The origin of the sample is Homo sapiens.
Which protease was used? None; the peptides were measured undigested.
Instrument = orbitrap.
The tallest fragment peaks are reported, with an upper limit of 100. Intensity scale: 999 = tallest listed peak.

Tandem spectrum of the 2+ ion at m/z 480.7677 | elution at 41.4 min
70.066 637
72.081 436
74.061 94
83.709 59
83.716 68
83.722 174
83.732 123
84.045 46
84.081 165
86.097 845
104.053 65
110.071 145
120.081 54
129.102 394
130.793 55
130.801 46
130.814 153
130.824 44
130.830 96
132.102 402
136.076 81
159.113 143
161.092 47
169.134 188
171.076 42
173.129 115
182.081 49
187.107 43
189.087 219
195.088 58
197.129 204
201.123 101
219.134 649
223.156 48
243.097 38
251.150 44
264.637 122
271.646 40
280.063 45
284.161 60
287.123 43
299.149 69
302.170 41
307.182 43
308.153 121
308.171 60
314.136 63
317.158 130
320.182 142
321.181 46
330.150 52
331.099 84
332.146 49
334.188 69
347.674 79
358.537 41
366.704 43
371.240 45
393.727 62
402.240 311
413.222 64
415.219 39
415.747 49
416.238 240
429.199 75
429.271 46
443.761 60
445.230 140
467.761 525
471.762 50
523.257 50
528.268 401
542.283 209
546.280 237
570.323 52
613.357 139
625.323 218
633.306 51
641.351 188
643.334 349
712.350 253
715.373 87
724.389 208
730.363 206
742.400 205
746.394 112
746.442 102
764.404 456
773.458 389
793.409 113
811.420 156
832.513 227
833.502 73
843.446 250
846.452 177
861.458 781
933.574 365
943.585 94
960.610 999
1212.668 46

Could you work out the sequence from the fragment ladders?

The neutral mass is 959.521 Da for the 2+ precursor at m/z 480.7677.

The y series goes from the C-terminus, and its starting value is water plus a proton (19.018):
y1 132.102: +113.084 = L/I
y2 219.134: +87.032 = S
y3 320.182: +101.048 = T
y5 570.323: +250.141 = perhaps H + L/I (order unknown)
y7 764.404: +194.081 = perhaps G + H (order unknown)
y8 861.458: +97.054 = P
How far from the last y ion to MH+? 99.07 = V

b ladder as read from the N-terminus, with a proton (1.007) as the base:
b2 197.129: +196.122 = perhaps P + V (order unknown)
b3 334.188: +137.059 = H
b5 528.268: +194.080 = perhaps G + H (order unknown)
b6 641.351: +113.083 = L/I
b7 742.400: +101.049 = T
The gap from the last b ion to the whole peptide (MH+, less water) is 200.12, which corresponds to perhaps L/I + S, or T + V (order unknown)

Joining the ladders at b 334.188 and y 570.323: 57.02 = G
Joining the ladders at b 528.268 and y 570.323: 137.06 = H

The matching peptide is VPHGHITSL; 959.519 Da is its calculated mass. The masses do not tell L from I, so that choice is not read from the ladders.

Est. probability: 0.99
Marked peaks: {"70.066": "imm(P)", "72.081": "imm(V)", "74.061": "imm(T)", "86.097": "imm(L/I)", "110.071": "imm(H)", "132.102": "y(1)", "161.092": "internal TS-CO", "169.134": "a(2)", "171.076": "internal TS-H2O", "189.087": "internal TS", "195.088": "internal HG", "197.129": "b(2)", "201.123": "y(2)-H2O", "219.134": "y(2)", "223.156": "internal HI-CO", "251.150": "internal HI", "264.637": "b(5) 2+", "302.170": "y(3)-H2O", "308.171": "internal GHI", "320.182": "y(3)", "321.181": "b(6) 2+", "332.146": "internal HGH", "334.188": "b(3)", "415.219": "b(8) 2+", "429.199": "internal PHGH", "445.230": "internal HGHI", "471.762": "p-H2O 2+", "528.268": "b(5)", "542.283": "internal PHGHI", "570.323": "y(5)", "613.357": "a(6)", "641.351": "b(6)", "643.334": "internal PHGHIT", "724.389": "b(7)-H2O", "742.400": "b(7)", "746.394": "y(7)-H2O", "764.404": "y(7)", "811.420": "b(8)-H2O", "843.446": "y(8)-H2O", "861.458": "y(8)"}